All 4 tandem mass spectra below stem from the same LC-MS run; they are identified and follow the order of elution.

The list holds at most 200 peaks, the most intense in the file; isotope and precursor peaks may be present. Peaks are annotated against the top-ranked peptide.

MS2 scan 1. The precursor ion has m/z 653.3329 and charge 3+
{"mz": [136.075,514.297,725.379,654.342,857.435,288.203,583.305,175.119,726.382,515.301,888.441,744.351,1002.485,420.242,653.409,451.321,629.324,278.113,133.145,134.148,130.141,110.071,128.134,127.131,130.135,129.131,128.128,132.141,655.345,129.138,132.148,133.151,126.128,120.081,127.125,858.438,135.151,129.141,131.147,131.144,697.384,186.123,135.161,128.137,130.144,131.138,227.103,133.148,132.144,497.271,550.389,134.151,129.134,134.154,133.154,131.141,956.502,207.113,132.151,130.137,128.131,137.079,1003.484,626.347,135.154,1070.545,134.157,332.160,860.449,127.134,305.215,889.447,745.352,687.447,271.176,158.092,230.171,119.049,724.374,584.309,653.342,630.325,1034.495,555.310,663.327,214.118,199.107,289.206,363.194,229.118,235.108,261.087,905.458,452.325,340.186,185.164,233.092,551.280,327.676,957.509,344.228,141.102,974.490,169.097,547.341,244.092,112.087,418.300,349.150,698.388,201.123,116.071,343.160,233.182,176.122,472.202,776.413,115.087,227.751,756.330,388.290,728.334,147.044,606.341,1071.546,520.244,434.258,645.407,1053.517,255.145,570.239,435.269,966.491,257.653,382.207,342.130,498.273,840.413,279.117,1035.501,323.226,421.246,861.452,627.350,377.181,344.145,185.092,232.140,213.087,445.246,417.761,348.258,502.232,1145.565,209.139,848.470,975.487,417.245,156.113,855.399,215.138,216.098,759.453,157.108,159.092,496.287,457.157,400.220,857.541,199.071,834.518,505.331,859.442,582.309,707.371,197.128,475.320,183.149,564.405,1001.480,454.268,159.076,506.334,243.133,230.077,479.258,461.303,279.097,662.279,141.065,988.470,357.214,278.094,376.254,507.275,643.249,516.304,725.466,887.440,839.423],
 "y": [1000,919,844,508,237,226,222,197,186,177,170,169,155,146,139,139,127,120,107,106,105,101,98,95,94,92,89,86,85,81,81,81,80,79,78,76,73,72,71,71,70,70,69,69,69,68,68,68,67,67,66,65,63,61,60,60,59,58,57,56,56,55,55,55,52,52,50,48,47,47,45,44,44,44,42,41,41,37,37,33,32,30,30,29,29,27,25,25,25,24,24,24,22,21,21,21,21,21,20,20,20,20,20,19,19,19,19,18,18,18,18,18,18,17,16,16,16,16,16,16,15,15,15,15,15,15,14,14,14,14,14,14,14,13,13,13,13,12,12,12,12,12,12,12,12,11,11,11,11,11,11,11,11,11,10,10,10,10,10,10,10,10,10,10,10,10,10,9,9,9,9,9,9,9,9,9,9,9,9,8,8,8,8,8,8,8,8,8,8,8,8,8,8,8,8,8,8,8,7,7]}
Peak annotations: 112.087: immonium R-NH3, 126.128: reporter ion, 127.125: reporter ion, 127.131: reporter ion, 127.134: reporter ion, 128.128: reporter ion, 128.131: reporter ion, 128.134: reporter ion, 128.137: reporter ion, 129.131: reporter ion, 129.134: reporter ion, 129.138: reporter ion, 129.141: reporter ion, 130.135: reporter ion, 130.137: reporter ion, 130.141: reporter ion, 130.144: reporter ion, 131.138: reporter ion, 131.141: reporter ion, 131.144: reporter ion, 131.147: reporter ion, 132.141: reporter ion, 132.144: reporter ion, 132.148: reporter ion, 132.151: reporter ion, 133.145: reporter ion, 133.148: reporter ion, 133.151: reporter ion, 133.154: reporter ion, 134.148: reporter ion, 134.151: reporter ion, 134.154: reporter ion, 134.157: reporter ion, 135.151: reporter ion, 135.154: reporter ion, 135.161: reporter ion, 136.075: immonium Y, 137.079: immonium Y iso1, 157.108: y1-H2O, 158.092: y1-NH3, 175.119: y1, 176.122: y1 iso1, 185.092: internal-DP-CO, 186.123: internal-NV-CO, 199.107: internal-PE-CO, 201.123: internal-LD-CO, 207.113: internal-YA-CO, 213.087: internal-DP, 214.118: internal-NV, 215.138: internal-EL-CO, 227.103: internal-PE, 229.118: internal-LD, 235.108: internal-YA, 243.133: internal-EL, 257.653: y4++, 271.176: y2-NH3, 278.113: internal-YN, 279.117: internal-YN iso1, 288.203: y2, 289.206: y2 iso1, 305.215: whole tag, 340.186: internal-PEL, 342.130: internal-DPE, 344.145: internal-LDD, 349.150: internal-AYN, 377.181: internal-YNV, 400.220: y3-NH3, 417.245: y3, 420.242: b1, 421.246: b1 iso1, 457.157: internal-DDPE, 496.287: y4-H2O, 497.271: y4-NH3, 498.273: y4-NH3 iso1, 514.297: y4, 515.301: y4 iso1, 516.304: y4 iso2, 555.310: a2, 583.305: b2, 584.309: b2 iso1, 626.347: a3, 627.350: a3 iso1, 629.324: y5, 630.325: y5 iso1, 697.384: a4, 698.388: a4 iso1, 707.371: b4-H2O, 725.379: b4, 726.382: b4 iso1, 744.351: y6, 745.352: y6 iso1, 839.423: y7-H2O, 840.413: y7-NH3, 857.435: y7, 858.438: y7 iso1, 859.442: y7 iso2, 860.449: a5, 861.452: a5 iso1, 888.441: b5, 889.447: b5 iso1, 956.502: y8, 957.509: y8 iso1, 974.490: a6, 975.487: a6 iso1, 1002.485: b6, 1003.484: b6 iso1, 1053.517: y9-NH3, 1070.545: y9, 1071.546: y9 iso1
Candidate: (tmtpro)-DYAAYNVLDDPELR
Confidence: confident
Lower-ranked matches: none in contention
Error: +0.8 ppm
Protein match: Glutaredoxin-related protein 5, mitochondrial (GLRX5, Q86SX6)
Order not shown by the fragments: none

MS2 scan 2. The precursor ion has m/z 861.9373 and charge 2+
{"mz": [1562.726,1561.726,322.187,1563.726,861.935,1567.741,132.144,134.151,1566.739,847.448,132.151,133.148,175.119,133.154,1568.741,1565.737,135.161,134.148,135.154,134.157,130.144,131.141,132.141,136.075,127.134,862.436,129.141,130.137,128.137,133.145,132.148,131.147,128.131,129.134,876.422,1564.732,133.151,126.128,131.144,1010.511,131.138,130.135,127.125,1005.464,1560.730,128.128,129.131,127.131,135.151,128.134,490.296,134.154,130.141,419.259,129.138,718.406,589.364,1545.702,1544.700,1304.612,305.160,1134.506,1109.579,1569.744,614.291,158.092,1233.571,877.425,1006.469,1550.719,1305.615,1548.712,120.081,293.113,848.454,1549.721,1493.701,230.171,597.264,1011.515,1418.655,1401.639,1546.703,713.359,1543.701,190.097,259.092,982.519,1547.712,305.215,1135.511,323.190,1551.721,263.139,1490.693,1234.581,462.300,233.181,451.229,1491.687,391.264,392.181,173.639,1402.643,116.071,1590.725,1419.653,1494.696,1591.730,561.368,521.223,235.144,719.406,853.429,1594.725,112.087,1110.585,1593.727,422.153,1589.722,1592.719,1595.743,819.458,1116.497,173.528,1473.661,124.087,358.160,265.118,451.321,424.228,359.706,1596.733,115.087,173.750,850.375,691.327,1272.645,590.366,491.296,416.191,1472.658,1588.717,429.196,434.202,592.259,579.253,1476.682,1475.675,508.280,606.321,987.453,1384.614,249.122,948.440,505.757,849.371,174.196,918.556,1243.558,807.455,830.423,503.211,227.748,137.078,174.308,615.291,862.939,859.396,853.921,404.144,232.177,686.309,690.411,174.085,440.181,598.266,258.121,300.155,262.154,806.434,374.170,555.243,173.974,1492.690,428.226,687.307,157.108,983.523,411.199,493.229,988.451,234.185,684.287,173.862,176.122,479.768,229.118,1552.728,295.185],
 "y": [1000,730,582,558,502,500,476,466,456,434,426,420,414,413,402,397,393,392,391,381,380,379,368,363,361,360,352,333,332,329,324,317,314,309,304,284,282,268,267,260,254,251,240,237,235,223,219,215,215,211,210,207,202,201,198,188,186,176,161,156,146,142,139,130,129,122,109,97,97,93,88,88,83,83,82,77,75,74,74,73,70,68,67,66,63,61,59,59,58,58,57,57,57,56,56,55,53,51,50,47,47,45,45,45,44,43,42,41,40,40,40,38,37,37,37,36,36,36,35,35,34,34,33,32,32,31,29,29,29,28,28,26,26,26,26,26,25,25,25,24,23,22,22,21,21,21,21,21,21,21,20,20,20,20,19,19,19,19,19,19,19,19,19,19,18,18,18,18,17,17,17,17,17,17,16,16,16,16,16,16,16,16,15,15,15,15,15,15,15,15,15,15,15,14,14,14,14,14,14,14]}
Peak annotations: 112.087: immonium R-NH3, 120.081: immonium F, 126.128: reporter ion, 127.125: reporter ion, 127.131: reporter ion, 127.134: reporter ion, 128.128: reporter ion, 128.131: reporter ion, 128.134: reporter ion, 128.137: reporter ion, 129.131: reporter ion, 129.134: reporter ion, 129.138: reporter ion, 129.141: reporter ion, 130.135: reporter ion, 130.137: reporter ion, 130.141: reporter ion, 130.144: reporter ion, 131.138: reporter ion, 131.141: reporter ion, 131.144: reporter ion, 131.147: reporter ion, 132.141: reporter ion, 132.144: reporter ion, 132.148: reporter ion, 132.151: reporter ion, 133.145: reporter ion, 133.148: reporter ion, 133.151: reporter ion, 133.154: reporter ion, 134.148: reporter ion, 134.151: reporter ion, 134.154: reporter ion, 134.157: reporter ion, 135.151: reporter ion, 135.154: reporter ion, 135.161: reporter ion, 136.075: immonium Y, 137.078: immonium Y iso1, 157.108: y1-H2O, 158.092: y1-NH3, 175.119: y1, 176.122: y1 iso1, 229.118: internal-VE, 235.144: internal-YV-CO, 259.092: internal-EE, 263.139: internal-YV, 265.118: internal-EY-CO, 293.113: internal-EY, 300.155: internal-AVE, 305.160: y2-NH3, 305.215: whole tag, 322.187: y2, 323.190: y2 iso1, 358.160: internal-VEE, 374.170: internal-EYV-H2O, 391.264: a1, 392.181: internal-EYV, 404.144: internal-EEY-H2O, 419.259: b1, 422.153: internal-EEY, 429.196: internal-AVEE, 434.202: y3-NH3, 440.181: internal-YEF, 451.229: y3, 462.300: a2, 490.296: b2, 491.296: b2 iso1, 521.223: internal-VEEY, 555.243: internal-EYVY, 561.368: a3, 589.364: b3, 590.366: b3 iso1, 597.264: y4-NH3, 598.266: y4-NH3 iso1, 614.291: y4, 615.291: y4 iso1, 690.411: a4, 713.359: y5, 718.406: b4, 719.406: b4 iso1, 819.458: a5, 830.423: b5-NH3, 847.448: b5, 848.454: b5 iso1, 853.429: prec-NH3++, 859.396: y6-NH3, 861.935: prec++, 862.436: prec++ iso1, 862.939: prec++ iso2, 876.422: y6, 877.425: y6 iso1, 982.519: a6, 983.523: a6 iso1, 987.453: y7-H2O, 988.451: y7-H2O iso1, 1005.464: y7, 1006.469: y7 iso1, 1010.511: b6, 1011.515: b6 iso1, 1109.579: b7, 1110.585: b7 iso1, 1116.497: y8-H2O, 1134.506: y8, 1135.511: y8 iso1, 1233.571: y9, 1234.581: y9 iso1, 1272.645: b8, 1304.612: y10, 1305.615: y10 iso1
Candidate: (tmtpro)-NAVEEYVYEFR
Confidence: confident
Lower-ranked matches: none in contention
Error: +0.9 ppm
Protein match: Heat shock protein 105 kDa (HSPH1, Q92598)
Order not shown by the fragments: none

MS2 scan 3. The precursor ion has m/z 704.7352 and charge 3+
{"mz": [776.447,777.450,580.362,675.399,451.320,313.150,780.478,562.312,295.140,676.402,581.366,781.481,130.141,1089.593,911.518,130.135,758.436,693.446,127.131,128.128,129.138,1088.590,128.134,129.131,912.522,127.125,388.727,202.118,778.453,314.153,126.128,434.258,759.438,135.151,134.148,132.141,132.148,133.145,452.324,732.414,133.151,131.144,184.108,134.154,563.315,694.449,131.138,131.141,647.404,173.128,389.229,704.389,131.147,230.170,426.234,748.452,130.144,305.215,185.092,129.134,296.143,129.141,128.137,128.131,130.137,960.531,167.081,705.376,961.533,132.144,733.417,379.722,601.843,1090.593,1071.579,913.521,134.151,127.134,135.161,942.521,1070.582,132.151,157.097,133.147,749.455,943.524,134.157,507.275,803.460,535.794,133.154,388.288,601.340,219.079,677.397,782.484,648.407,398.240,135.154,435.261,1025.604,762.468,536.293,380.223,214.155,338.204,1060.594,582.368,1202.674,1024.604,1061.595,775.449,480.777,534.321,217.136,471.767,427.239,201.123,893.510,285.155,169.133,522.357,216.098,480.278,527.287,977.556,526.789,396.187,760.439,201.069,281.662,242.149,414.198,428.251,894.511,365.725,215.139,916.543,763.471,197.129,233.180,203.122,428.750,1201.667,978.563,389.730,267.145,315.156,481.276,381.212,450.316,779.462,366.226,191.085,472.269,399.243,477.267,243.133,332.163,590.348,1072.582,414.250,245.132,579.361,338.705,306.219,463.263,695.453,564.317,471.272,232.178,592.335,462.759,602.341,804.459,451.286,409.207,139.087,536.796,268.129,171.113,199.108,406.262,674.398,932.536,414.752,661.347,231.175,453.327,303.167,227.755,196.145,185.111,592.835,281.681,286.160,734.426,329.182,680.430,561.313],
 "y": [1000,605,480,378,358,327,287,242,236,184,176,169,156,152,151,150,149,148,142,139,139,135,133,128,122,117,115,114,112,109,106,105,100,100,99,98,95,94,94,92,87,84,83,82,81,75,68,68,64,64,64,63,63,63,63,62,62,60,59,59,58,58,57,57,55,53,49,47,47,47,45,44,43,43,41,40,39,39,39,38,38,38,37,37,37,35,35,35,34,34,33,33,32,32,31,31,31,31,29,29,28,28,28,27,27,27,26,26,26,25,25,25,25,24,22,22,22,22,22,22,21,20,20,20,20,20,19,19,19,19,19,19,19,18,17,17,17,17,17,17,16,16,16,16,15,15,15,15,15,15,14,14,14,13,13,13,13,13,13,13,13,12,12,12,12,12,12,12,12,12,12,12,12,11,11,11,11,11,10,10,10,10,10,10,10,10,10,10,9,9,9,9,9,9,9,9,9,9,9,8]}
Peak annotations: 126.128: reporter ion, 127.125: reporter ion, 127.131: reporter ion, 127.134: reporter ion, 128.128: reporter ion, 128.131: reporter ion, 128.134: reporter ion, 128.137: reporter ion, 129.131: reporter ion, 129.134: reporter ion, 129.138: reporter ion, 129.141: reporter ion, 130.135: reporter ion, 130.137: reporter ion, 130.141: reporter ion, 130.144: reporter ion, 131.138: reporter ion, 131.141: reporter ion, 131.144: reporter ion, 131.147: reporter ion, 132.141: reporter ion, 132.144: reporter ion, 132.148: reporter ion, 132.151: reporter ion, 133.145: reporter ion, 133.147: reporter ion, 133.151: reporter ion, 133.154: reporter ion, 134.148: reporter ion, 134.151: reporter ion, 134.154: reporter ion, 134.157: reporter ion, 135.151: reporter ion, 135.154: reporter ion, 135.161: reporter ion, 157.097: internal-PS-CO, 167.081: internal-PS-H2O, 171.113: internal-TP-CO, 173.128: internal-SL-CO, 185.092: internal-PS, 191.085: internal-MS-CO, 197.129: internal-LT-H2O, 199.108: internal-TP, 201.069: internal-MS-H2O, 201.123: internal-SL, 214.155: internal-QL-CO, 215.139: internal-LT, 216.098: internal-SQ, 217.136: internal-IM-CO, 219.079: internal-MS, 242.149: internal-QL, 243.133: internal-LE, 245.132: internal-IM, 281.681: y2-H2O++, 295.140: internal-PSQ-H2O, 296.143: internal-PSQ-H2O iso1, 305.215: whole tag, 306.219: whole tag iso1, 313.150: internal-PSQ, 314.153: internal-IMS-H2O, 315.156: internal-IMS-H2O iso1, 329.182: internal-SQI, 332.163: internal-IMS, 406.262: a1, 414.198: internal-TPSQ, 426.234: internal-PSQI, 427.239: internal-PSQI iso1, 434.258: b1, 435.261: b1 iso1, 451.320: y1, 452.324: y1 iso1, 453.327: y1 iso2, 534.321: a2, 562.312: b2, 563.315: b2 iso1, 564.317: b2 iso2, 580.362: y2, 581.366: y2 iso1, 582.368: y2 iso2, 647.404: a3, 648.407: a3 iso1, 675.399: b3, 676.402: b3 iso1, 693.446: y3, 694.449: y3 iso1, 695.453: y3 iso2, 748.452: a4, 749.455: a4 iso1, 758.436: b4-H2O, 759.438: b4-H2O iso1, 760.439: b4-H2O iso2, 762.468: y4-H2O, 763.471: y4-H2O iso1, 776.447: b4, 777.450: b4 iso1, 778.453: b4 iso2, 779.462: b4 iso3, 780.478: y4, 781.481: y4 iso1, 782.484: y4 iso2, 893.510: y5-H2O, 894.511: y5-H2O iso1, 911.518: y5, 912.522: y5 iso1, 913.521: y5 iso2, 932.536: a6, 942.521: b6-H2O, 943.524: b6-H2O iso1, 960.531: b6, 961.533: b6 iso1, 1024.604: y6, 1025.604: y6 iso1, 1060.594: a7, 1061.595: a7 iso1, 1070.582: b7-H2O, 1071.579: b7-H2O iso1, 1072.582: b7-H2O iso2, 1088.590: b7, 1089.593: b7 iso1, 1090.593: b7 iso2, 1201.667: b8
Candidate: (tmtpro)-EQLTPSQIMSLEK(tmtpro)
Confidence: confident
Lower-ranked matches: none in contention
Error: +2.1 ppm
Protein match: Transcription factor A, mitochondrial (TFAM, Q00059)
Order not shown by the fragments: P5-S6

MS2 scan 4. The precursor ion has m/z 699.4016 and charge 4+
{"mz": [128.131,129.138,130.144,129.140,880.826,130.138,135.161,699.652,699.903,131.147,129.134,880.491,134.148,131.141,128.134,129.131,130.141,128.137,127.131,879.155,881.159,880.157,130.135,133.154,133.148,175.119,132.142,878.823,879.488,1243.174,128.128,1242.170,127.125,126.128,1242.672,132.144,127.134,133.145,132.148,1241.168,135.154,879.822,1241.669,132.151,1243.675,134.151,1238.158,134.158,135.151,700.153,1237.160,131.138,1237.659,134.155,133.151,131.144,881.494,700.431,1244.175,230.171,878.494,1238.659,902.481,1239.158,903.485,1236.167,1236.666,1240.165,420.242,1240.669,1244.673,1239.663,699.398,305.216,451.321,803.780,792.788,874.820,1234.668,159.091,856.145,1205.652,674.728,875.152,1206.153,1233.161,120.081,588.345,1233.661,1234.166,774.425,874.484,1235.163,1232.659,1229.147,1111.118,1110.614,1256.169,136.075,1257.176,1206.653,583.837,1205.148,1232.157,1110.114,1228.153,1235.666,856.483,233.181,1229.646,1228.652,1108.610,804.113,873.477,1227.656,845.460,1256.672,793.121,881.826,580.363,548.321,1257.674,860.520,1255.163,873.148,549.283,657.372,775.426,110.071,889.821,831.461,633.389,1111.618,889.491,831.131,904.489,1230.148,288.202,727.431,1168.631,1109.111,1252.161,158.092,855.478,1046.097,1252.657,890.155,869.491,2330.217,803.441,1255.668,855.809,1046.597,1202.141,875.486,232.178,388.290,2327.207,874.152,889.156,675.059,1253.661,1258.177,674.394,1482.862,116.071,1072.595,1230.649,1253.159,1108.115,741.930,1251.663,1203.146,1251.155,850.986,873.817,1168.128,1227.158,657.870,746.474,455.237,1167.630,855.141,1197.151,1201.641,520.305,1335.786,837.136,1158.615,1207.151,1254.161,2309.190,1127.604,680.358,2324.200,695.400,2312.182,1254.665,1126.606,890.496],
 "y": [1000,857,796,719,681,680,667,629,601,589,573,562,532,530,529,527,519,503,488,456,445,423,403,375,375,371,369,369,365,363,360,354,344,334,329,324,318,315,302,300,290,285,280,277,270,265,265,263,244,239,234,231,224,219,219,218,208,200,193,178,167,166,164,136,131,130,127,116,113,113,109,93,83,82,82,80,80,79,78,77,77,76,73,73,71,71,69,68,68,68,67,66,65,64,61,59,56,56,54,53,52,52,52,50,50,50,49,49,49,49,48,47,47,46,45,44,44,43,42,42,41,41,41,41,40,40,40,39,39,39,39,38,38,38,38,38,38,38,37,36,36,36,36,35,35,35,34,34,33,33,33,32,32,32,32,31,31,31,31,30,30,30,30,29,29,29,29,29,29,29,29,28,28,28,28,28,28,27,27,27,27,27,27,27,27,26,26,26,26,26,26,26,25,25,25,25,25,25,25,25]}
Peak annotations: 120.081: immonium F, 126.128: reporter ion, 127.125: reporter ion, 127.131: reporter ion, 127.134: reporter ion, 128.128: reporter ion, 128.131: reporter ion, 128.134: reporter ion, 128.137: reporter ion, 129.131: reporter ion, 129.134: reporter ion, 129.138: reporter ion, 129.140: reporter ion, 130.135: reporter ion, 130.138: reporter ion, 130.141: reporter ion, 130.144: reporter ion, 131.138: reporter ion, 131.141: reporter ion, 131.144: reporter ion, 131.147: reporter ion, 132.142: reporter ion, 132.144: reporter ion, 132.148: reporter ion, 132.151: reporter ion, 133.145: reporter ion, 133.148: reporter ion, 133.151: reporter ion, 133.154: reporter ion, 134.148: reporter ion, 134.151: reporter ion, 134.155: reporter ion, 134.158: reporter ion, 135.151: reporter ion, 135.154: reporter ion, 135.161: reporter ion, 158.092: y1-NH3, 159.091: immonium W, 175.119: y1, 288.202: y2, 305.216: whole tag, 420.242: b1, 548.321: b5++, 549.283: b2, 583.837: b6++, 588.345: y5, 657.372: b7++, 657.870: b7++ iso1, 674.394: b11+++, 699.398: prec++++, 774.425: y6, 775.426: y6 iso1, 803.441: b14+++, 803.780: b14+++ iso1, 804.113: b14+++ iso2, 845.460: y7, 902.481: y8, 903.485: y8 iso1, 904.489: y8 iso2
Candidate: (tmtpro)-DEGGK(tmtpro)AFFK(tmtpro)GAWSNVLR
Confidence: confident
Lower-ranked matches: none in contention
Error: +0.9 ppm
Order not shown by the fragments: G3-K5, F8-K9, S13-N14

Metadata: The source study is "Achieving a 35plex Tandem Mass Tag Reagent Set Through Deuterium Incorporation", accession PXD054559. Species: Homo sapiens. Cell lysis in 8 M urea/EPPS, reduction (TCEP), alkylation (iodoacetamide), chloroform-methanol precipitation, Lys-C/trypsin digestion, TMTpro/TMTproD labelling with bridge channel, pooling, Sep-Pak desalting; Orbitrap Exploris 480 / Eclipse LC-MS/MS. Recorded for this sample: material: cells. Digest: trypsin. Peptide fragmentation: HCD.